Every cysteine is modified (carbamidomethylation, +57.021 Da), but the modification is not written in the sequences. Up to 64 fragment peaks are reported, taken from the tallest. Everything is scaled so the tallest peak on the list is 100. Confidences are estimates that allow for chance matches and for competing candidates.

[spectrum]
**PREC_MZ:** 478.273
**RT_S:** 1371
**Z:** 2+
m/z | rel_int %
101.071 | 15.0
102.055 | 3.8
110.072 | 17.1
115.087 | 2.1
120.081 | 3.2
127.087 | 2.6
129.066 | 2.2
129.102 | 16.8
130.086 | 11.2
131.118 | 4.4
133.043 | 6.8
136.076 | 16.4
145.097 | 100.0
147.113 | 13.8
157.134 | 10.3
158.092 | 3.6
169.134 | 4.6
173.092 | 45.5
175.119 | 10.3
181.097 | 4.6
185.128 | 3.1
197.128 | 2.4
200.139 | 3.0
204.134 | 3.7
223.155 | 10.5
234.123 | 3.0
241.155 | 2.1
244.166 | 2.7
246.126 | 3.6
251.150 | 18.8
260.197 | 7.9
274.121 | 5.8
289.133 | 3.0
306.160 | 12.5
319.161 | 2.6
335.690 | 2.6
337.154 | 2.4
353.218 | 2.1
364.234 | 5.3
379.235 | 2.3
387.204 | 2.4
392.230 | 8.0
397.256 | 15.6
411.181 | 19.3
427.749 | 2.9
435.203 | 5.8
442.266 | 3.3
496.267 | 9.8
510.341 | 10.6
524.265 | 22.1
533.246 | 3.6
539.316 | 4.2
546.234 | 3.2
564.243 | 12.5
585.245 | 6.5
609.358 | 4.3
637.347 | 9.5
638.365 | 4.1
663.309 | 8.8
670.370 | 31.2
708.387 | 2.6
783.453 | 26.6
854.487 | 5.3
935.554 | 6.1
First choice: TALCLHIK, 0.99
Calculated mass: 954.5321 Da | Explained intensity: 68% | Bond coverage: 7 of 7 | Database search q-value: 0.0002
Ions assigned:
145.097: a2
173.092: b2
670.370: y5
783.453: y6
524.265: internal LCLH
411.181: internal CLH
251.150: internal LH
110.072: immonium H
129.102: y1-H2O
397.256: y3
147.113: y1
130.086: y1-NH3
510.341: y4
223.155: internal LH-CO
157.134: internal AL-CO
392.230: y6^2
260.197: y2
133.043: immonium C(cam)
274.121: internal LC
854.487: y7
364.234: internal LHI
246.126: internal LC-CO
185.128: internal AL
427.749: y7^2
335.690: y5^2
387.204: internal LCL

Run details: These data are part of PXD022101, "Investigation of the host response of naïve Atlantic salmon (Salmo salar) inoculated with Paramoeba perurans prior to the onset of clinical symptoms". The sample was taken from Salmo salar. Sample conditions: material: blood serum. The proteins were cleaved with trypsin. Tandem mass spectra were obtained on Q Exactive by means of HCD fragmentation.